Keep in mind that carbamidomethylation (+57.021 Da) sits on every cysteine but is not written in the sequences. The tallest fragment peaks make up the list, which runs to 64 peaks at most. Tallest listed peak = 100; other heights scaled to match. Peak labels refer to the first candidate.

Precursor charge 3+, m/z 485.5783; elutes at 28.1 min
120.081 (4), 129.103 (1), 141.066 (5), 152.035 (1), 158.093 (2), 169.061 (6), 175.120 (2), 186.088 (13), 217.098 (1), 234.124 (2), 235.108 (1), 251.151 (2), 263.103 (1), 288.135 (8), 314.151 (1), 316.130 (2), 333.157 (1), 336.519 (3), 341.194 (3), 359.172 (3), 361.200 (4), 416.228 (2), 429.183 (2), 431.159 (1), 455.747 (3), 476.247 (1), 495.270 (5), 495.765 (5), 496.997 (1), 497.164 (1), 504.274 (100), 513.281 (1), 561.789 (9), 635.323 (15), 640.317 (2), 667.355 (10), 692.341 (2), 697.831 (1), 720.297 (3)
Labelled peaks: 175.120 [y1 +R] | 416.228 [y4 +PSG] | 513.281 [y5 +P] | 667.355 [y7 +PG] | 455.747 [y9++ +SR] | 504.274 [y10++ +P] | 561.789 [y11++ +D] | 635.323 [y12++ +F] | 692.341 [y13++ +N] | 186.088 [b2 +AN] | 333.157 [b3 +F] | 495.270 [y5-H2O] | 495.765 [y10-NH3++] | 169.061 [b2-NH3] | 316.130 [b3-NH3] | 431.159 [b4-NH3] | 158.093 [a2] | 235.108 [FD-CO internal] | 263.103 [FD internal] | 341.194 [PSR internal] | 120.081 [immonium F]
Proposed sequence: ANFDPSRPGPPSGR
Chance of being right: 99%
Chemical formula: C62H95N21O20; Monoisotopic mass: 1453.7062 Da; Matched intensity: 82%; Cleavages seen: 9 of 13; Protein's organism: Homo sapiens; Measured neutral mass: 1453.713 Da; Residues the ladder does not order: S6-R7, P8-G9, P11-G13

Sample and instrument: The specimen is from Homo sapiens. Fragmentation was done with HCD.